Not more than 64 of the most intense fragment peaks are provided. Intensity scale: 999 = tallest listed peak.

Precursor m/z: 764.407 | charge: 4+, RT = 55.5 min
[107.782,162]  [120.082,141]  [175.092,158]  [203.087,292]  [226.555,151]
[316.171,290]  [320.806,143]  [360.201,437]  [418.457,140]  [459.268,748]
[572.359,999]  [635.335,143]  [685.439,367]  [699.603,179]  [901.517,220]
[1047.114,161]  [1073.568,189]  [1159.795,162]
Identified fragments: 175.092 [a2] | 203.087 [b2] | 316.171 [b3] | 360.201 [y3] | 459.268 [y4] | 572.359 [y5] | 685.439 [y6] | 901.517 [y8]
Hits: {"AMLVGAGEMAELAAMHLLTSGVSEILVANR": "tentative, 60%"}

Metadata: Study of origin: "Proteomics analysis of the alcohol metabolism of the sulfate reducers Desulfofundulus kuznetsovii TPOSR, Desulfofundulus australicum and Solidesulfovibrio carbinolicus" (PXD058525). Sample details: material: cells; genotype: wild type; treatment: electron donor: ethanol; dose: 20 mM; medium: sulfate basal medium with cobalt and vitamin B12; time: mid-exponential phase. The peptides come from proteins digested with trypsin. The peptide ions were fragmented by HCD; the mass spectrometer was Orbitrap Exploris 480.